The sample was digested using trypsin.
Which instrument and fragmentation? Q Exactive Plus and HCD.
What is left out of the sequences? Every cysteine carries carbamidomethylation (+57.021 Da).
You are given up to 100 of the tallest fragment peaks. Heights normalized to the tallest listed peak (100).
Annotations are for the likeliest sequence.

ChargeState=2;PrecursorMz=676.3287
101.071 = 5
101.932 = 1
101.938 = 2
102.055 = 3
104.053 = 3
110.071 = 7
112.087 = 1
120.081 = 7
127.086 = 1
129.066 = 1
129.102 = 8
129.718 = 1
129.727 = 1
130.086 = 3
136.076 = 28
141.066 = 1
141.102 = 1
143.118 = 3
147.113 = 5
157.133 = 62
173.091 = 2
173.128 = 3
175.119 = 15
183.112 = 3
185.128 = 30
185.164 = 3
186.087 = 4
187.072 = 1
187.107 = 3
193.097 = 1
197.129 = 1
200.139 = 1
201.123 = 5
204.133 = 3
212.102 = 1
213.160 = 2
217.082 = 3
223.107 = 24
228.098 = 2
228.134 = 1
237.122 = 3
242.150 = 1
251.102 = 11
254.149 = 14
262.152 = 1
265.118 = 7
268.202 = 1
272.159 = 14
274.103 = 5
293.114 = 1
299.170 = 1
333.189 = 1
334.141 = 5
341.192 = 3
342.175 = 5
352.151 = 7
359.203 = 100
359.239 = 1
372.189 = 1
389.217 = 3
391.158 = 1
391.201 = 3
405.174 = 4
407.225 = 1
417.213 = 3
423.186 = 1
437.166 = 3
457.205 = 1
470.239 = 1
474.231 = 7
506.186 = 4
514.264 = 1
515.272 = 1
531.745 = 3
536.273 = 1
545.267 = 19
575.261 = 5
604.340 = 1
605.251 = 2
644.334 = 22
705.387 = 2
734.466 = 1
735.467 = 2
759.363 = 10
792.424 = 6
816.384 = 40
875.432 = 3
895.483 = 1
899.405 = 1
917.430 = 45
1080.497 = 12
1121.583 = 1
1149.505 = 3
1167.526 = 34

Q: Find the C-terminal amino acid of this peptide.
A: R (arginine).

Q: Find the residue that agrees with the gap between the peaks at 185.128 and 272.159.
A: Gap of 87.031 observed, consistent with residue mass 87.032 for serine (S).

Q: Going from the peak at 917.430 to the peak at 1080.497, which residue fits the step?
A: Spacing 163.067 -> tyrosine (Y), residue mass 163.063.

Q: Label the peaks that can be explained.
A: 175.119 [y1], 262.152 [y2], 359.203 [y3], 474.231 [y4], 545.267 [y5], 644.334 [y6], 759.363 [y7], 816.384 [y8], 917.430 [y9], 1080.497 [y10], 1167.526 [y11], 185.128 [b2], 272.159 [b3], 536.273 [b5], 341.192 [y3-H2O], 342.175 [y3-NH3], 457.205 [y4-NH3], 531.745 [y10-H2O++], 1149.505 [y11-H2O], 575.261 [y11-H2O++], 254.149 [b3-H2O], 417.213 [b4-H2O], 157.133 [a2], 173.128 [int IS-CO], 183.112 [int IS-H2O], 187.072 [int AD], 201.123 [int IS], 223.107 [int SY-CO], 237.122 [int YT-CO], 251.102 [int SY], 265.118 [int YT], 274.103 [int TGD], 334.141 [int SYT-H2O], 352.151 [int SYT], 437.166 [int YTGD], 112.087 [Imm-R-NH3], 136.076 [Imm-Y]

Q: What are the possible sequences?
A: AISYTGDVADPSR (prob. 99%)

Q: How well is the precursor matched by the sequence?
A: +1.0 ppm, based on a calculated m/z of 676.3281.